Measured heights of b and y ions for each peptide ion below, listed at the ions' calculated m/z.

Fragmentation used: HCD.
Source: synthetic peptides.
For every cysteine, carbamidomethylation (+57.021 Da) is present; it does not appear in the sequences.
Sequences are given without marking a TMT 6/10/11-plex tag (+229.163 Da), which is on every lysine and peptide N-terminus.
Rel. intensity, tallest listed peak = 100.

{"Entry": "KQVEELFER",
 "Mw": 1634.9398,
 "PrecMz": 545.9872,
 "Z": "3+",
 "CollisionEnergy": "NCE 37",
 "data": [[175.119,42,"y1"],[226.119,1,"y3 2+"],[294.218,8,"b1 2+"],[304.162,3,"y2"],[358.247,16,"b2 2+"],[407.781,10,"b3 2+"],[451.230,4,"y3"],[472.302,23,"b4 2+"],[536.824,100,"b5 2+"],[564.314,16,"y4"],[587.428,3,"b1"],[593.366,64,"b6 2+"],[666.900,27,"b7 2+"],[693.357,15,"y5"],[715.487,2,"b2"],[731.421,29,"b8 2+"],[822.399,17,"y6"],[921.468,10,"y7"],[1049.526,11,"y8"],[1072.640,4,"b5"],[1185.724,2,"b6"]]}

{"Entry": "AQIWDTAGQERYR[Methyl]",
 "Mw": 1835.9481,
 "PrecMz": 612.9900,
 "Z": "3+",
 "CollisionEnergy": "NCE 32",
 "data": [[189.135,19,"y1"],[254.653,16,"y3 2+"],[301.207,10,"b1"],[319.174,1,"y4 2+"],[352.198,4,"y2"],[383.204,1,"y5 2+"],[411.714,3,"y6 2+"],[429.266,19,"b2"],[447.233,4,"y7 2+"],[497.757,100,"y8 2+"],[508.299,3,"y3"],[542.350,34,"b3"],[555.270,2,"y9 2+"],[648.310,3,"y10 2+"],[704.852,4,"y11 2+"],[728.429,5,"b4"],[743.386,3,"b11 2+"],[768.881,3,"y12 2+"],[822.422,3,"y6"],[824.918,2,"b12 2+"],[843.456,44,"b5"],[944.504,3,"b6"],[994.506,2,"y8"],[1015.541,2,"b7"]]}

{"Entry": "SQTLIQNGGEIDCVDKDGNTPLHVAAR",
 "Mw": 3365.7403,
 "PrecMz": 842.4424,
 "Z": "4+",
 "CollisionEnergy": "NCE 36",
 "data": [[175.119,9,"y1"],[277.164,6,"y5 2+"],[317.202,8,"b1"],[416.262,6,"y4"],[445.261,5,"b2"],[546.308,46,"b3"],[553.320,8,"y5"],[659.393,100,"b4"],[754.431,32,"y12 2+"],[763.457,29,"y7"],[772.477,57,"b5"],[811.944,16,"y13 2+"],[861.478,8,"y14 2+"],[864.505,8,"y8"],[900.535,21,"b6"],[941.494,35,"y15 2+"],[999.007,45,"y16 2+"],[1035.569,25,"y10"],[1055.549,35,"y17 2+"],[1120.071,7,"y18 2+"],[1148.581,21,"y19 2+"],[1177.092,18,"y20 2+"],[1234.114,27,"y21 2+"],[1257.664,7,"b10"]]}

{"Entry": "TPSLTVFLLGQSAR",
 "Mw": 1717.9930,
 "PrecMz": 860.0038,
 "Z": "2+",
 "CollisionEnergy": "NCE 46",
 "data": [[175.119,85,"y1"],[246.156,15,"y2"],[331.218,100,"b1"],[333.188,14,"y3"],[515.303,28,"b3"],[518.268,29,"y5"],[628.387,29,"b4"],[631.352,19,"y6"],[646.372,5,"y12 2+"],[729.434,50,"b5"],[744.436,15,"y7"],[828.503,39,"b6"],[891.505,22,"y8"],[975.571,22,"b7"],[990.573,14,"y9"],[1088.655,4,"b8"],[1091.621,12,"y10"],[1204.705,6,"y11"],[1291.737,7,"y12"],[1388.790,24,"y13"],[1544.889,2,"b13"]]}

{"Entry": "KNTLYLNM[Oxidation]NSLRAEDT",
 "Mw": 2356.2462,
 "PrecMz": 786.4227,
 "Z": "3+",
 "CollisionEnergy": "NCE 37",
 "data": [[120.066,4,"y1"],[235.092,4,"y2"],[294.218,7,"b1 2+"],[351.239,16,"b2 2+"],[401.763,83,"b3 2+"],[458.305,97,"b4 2+"],[539.837,100,"b5 2+"],[587.428,5,"b1"],[591.273,4,"y5"],[596.379,36,"b6 2+"],[653.400,31,"b7 2+"],[701.471,3,"b2"],[704.357,5,"y6"],[726.918,1,"b8 2+"],[783.939,1,"b9 2+"],[791.389,7,"y7"],[802.519,5,"b3"],[905.432,9,"y8"],[915.603,8,"b4"],[1052.468,1,"y9"],[1078.666,7,"b5"],[1166.511,2,"y10"],[1191.750,2,"b6"],[1279.595,1,"y11"],[1305.793,1,"b7"]]}

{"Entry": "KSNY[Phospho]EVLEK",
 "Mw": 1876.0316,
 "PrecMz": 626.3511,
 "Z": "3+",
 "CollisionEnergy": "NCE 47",
 "data": [[294.218,22,"b1 2+"],[337.734,18,"b2 2+"],[376.276,100,"y1"],[394.755,62,"b3 2+"],[505.318,71,"y2"],[516.270,29,"b4 2+"],[580.791,67,"b5 2+"],[587.428,18,"b1"],[618.402,59,"y3"],[630.326,12,"b6 2+"],[674.460,4,"b2"],[686.868,2,"b7 2+"],[717.471,20,"y4"],[788.503,9,"b3"],[846.513,7,"y5"],[1031.533,3,"b4"],[1160.575,6,"b5"]]}